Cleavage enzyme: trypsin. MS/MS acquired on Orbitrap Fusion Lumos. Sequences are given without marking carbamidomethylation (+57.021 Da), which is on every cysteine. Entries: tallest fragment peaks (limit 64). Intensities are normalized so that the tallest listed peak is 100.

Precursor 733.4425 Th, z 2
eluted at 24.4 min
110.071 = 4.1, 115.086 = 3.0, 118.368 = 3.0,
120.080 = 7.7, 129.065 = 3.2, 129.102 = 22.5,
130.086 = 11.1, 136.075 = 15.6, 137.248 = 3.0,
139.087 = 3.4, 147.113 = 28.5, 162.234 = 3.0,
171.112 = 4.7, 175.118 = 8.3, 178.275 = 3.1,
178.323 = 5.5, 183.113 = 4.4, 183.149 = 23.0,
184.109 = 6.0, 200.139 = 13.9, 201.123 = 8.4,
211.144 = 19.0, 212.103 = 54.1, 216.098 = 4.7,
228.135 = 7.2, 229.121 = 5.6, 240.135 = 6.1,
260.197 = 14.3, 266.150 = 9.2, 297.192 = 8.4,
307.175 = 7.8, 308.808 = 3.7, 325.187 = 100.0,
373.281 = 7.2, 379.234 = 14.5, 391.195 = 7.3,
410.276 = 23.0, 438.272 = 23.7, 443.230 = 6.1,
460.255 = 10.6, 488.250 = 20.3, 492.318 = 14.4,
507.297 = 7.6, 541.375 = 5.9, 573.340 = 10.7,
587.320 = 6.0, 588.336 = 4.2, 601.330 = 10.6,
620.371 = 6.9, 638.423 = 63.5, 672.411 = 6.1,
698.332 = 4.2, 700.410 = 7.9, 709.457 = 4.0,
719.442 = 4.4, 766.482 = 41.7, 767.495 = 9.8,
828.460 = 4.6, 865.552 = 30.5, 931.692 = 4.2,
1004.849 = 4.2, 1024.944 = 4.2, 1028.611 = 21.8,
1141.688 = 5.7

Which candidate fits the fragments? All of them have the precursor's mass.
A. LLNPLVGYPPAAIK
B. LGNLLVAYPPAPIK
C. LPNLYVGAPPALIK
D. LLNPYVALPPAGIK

Candidate C: LPNLYVGAPPALIK.

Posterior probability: 0.99
Assignments:
147.113,y1
260.197,y2
373.281,y3
541.375,y5
638.423,y6
709.457,y7
766.482,y8
865.552,y9
1028.611,y10
1141.688,y11
211.144,b2
325.187,b3
438.272,b4
601.330,b5
828.460,b8
129.102,y1-H2O
130.086,y1-NH3
307.175,b3-H2O
183.149,a2
297.192,a3
410.276,a4
573.340,a5
129.065,int. GA
184.109,int. PN-CO
200.139,int. NL-CO
212.103,int. PN
228.135,int. NL
266.150,int. APP
379.234,int. PPAL
391.195,int. NLY
488.250,int. PNLY
492.318,int. PPALI
587.320,int. PNLYV
136.075,imm. Y